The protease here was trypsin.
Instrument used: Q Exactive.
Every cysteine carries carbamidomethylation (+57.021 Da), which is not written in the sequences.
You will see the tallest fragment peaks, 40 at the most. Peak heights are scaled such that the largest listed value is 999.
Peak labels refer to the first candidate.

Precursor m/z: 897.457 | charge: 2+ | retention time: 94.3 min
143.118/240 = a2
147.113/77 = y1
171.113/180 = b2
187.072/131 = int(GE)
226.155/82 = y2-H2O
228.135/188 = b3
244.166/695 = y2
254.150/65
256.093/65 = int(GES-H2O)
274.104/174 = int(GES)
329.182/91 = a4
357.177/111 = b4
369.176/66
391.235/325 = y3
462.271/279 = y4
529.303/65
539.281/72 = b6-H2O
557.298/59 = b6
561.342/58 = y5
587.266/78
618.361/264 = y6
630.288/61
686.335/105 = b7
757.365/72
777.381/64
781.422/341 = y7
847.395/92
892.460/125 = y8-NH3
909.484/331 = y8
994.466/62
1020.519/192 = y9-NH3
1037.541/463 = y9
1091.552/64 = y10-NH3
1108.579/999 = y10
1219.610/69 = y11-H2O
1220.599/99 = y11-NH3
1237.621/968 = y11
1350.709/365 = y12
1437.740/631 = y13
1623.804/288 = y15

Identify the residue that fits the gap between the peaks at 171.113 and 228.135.
Between the peaks lies a gap of 57.022, matching glycine (G), for which the residue mass is 57.021.

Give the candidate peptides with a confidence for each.
AVGESLEAQQYGVAFPK
Match confidence: 0.99

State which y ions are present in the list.
y1, y2, y3, y4, y5, y6, y7, y8, y9, y10, y11, y12, y13 and y15.